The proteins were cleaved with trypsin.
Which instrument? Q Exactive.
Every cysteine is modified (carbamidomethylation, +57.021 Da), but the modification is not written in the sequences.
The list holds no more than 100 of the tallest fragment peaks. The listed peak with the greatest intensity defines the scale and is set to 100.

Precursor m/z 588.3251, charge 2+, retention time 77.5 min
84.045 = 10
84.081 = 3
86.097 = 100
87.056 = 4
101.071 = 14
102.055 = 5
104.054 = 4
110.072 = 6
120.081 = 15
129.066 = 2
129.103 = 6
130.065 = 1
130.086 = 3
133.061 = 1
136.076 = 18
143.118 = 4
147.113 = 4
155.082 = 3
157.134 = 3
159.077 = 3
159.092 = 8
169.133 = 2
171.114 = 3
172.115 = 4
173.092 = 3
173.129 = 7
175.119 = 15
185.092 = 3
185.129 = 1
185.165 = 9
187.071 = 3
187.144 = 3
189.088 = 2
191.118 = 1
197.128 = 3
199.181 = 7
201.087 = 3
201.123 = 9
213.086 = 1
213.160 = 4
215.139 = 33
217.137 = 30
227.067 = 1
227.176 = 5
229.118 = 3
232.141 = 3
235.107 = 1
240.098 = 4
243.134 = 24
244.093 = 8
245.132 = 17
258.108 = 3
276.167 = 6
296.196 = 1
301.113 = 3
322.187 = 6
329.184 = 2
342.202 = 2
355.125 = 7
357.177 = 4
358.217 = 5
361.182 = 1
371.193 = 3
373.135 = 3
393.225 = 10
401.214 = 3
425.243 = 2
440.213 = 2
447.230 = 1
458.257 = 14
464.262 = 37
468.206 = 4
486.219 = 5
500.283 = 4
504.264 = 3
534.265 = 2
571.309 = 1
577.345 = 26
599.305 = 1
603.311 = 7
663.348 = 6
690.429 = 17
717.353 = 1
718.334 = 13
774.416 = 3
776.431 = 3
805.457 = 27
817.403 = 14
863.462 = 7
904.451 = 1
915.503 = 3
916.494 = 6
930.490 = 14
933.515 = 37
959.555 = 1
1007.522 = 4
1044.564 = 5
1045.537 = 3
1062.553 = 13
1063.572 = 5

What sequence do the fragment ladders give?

Precursor: m/z 588.3251; charge: 2+; neutral mass: 1174.636 Da.

y ions in order from the C-terminus, measured from water plus a proton (19.018):
y1 175.119: +156.101 = R
y2 322.187: +147.068 = F
y3 393.225: +71.038 = A
y4 464.262: +71.037 = A
y5 577.345: +113.083 = L/I
y6 690.429: +113.084 = L/I
y7 805.457: +115.028 = D
y8 933.515: +128.058 = Q
y9 1062.553: +129.038 = E
Intact peptide (MH+) less the final y ion: 113.09 = L/I

The b series is read from the N-terminus and starts from a proton (1.007):
b2 243.134: +242.127 = a gap, perhaps E + L/I, or K + N
b3 371.193: +128.059 = Q
b4 486.219: +115.026 = D
b5 599.305: +113.086 = L/I

Match = IEQDLIAAFR, mass (calc.) = 1174.635 Da. These steps cannot tell L from I.

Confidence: 99%
Fragment ions: {"Imm-E-H2O": 84.045, "Imm-L/I": 86.097, "Imm-Q": 101.071, "Imm-E": 102.055, "Imm-F": 120.081, "internal IA-CO": 157.134, "y1": 175.119, "internal IA": 185.129, "internal LI-CO": 199.181, "internal DL-CO": 201.123, "a2": 215.139, "internal LI": 227.176, "internal DL": 229.118, "internal EQ-H2O": 240.098, "b2": 243.134, "internal QD": 244.093, "internal EQ": 258.108, "y2": 322.187, "internal DLI": 342.202, "internal EQD-H2O": 355.125, "internal QDL": 357.177, "b3": 371.193, "internal EQD": 373.135, "y3": 393.225, "y4-NH3": 447.230, "y8-H2O^2+": 458.257, "y4": 464.262, "b4-H2O": 468.206, "b4": 486.219, "a5": 571.309, "y5": 577.345, "b5": 599.305, "y6": 690.429, "y7": 805.457, "y8-H2O": 915.503, "y8-NH3": 916.494, "y8": 933.515, "y9-NH3": 1045.537, "y9": 1062.553}